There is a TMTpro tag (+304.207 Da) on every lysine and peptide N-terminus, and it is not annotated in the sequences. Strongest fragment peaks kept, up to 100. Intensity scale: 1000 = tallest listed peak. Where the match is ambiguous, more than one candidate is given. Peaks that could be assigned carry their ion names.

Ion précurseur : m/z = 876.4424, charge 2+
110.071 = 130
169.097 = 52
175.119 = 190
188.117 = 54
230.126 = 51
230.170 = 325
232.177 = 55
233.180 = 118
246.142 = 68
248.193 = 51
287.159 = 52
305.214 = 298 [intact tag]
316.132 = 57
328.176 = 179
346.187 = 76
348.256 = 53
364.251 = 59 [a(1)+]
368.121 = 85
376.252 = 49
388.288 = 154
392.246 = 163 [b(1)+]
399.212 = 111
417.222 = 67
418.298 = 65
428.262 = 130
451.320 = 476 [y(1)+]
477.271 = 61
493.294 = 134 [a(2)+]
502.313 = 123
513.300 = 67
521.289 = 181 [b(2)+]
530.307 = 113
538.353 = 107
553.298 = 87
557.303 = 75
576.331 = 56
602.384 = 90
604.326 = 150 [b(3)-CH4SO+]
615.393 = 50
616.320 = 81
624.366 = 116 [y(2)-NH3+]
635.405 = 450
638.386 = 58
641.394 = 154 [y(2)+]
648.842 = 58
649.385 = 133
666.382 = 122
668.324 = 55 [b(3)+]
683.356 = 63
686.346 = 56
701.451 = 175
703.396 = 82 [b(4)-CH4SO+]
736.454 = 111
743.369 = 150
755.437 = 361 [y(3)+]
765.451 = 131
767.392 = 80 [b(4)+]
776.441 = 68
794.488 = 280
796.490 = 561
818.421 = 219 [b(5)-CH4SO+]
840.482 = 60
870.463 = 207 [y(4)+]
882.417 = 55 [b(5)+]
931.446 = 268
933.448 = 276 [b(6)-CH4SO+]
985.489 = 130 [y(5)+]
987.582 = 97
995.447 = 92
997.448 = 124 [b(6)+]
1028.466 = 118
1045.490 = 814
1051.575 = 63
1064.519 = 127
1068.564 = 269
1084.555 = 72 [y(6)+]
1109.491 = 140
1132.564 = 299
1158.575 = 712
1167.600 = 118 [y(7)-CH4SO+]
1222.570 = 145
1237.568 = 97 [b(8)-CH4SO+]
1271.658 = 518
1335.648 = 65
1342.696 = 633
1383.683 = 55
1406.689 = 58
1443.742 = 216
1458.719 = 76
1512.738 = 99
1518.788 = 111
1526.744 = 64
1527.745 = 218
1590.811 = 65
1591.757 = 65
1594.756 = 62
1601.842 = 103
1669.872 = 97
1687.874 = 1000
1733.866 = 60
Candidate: SEM(ox)VDDNW(kyn)K 0.40
Observed mass: 1750.870 Da

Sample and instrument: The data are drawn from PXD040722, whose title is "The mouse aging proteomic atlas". The sample originates from Mus musculus. Experimental condition: strain: C57BL/6J; genotype: wild type; mixed in run: ages 6, 15, 24 and 30 months. The protease here was trypsin. Mass spectrometer used: Orbitrap Fusion Lumos.